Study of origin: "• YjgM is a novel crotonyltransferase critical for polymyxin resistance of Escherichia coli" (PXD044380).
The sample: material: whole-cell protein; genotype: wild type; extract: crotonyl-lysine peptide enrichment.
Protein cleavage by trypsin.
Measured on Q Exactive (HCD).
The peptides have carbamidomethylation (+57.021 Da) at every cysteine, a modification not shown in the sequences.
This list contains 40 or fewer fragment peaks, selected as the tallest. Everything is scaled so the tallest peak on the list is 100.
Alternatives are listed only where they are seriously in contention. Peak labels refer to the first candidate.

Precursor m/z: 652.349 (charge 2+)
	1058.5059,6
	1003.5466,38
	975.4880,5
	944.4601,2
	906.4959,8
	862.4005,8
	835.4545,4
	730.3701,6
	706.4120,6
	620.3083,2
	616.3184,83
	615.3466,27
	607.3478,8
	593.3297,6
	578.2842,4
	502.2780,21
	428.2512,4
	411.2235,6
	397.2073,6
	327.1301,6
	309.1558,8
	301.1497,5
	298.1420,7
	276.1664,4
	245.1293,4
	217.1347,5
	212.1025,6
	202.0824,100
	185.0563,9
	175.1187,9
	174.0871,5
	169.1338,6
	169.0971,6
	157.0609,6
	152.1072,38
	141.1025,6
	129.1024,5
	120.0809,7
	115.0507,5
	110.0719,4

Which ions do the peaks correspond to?
* 397.2073 = y3 +YSK
* 593.3297 = y4 +K[Crotonyl]
* 706.4120 = y5 +L
* 835.4545 = y6 +E
* 906.4959 = y7 +A
* 1003.5466 = y8 +P
* 502.2780 = y8^2
* 202.0824 = b2 +SN
* 301.1497 = b3 +V
* 129.1024 = y1-H2O
* 185.0563 = b2-NH3
* 174.0871 = a2
* 141.1025 = int(PA-CO)
* 169.0971 = int(PA)
* 298.1420 = int(PAE)
* 411.2235 = int(PAEL)
* 607.3478 = int(PAELK[Crotonyl])

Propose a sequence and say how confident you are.
SNVPAELK[Crotonyl]YSK (confident, 99%)

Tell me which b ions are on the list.
b2 and b3.

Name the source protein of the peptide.
Glycine cleavage system H protein (gcvH, P0A6U0), residues 2 to 12.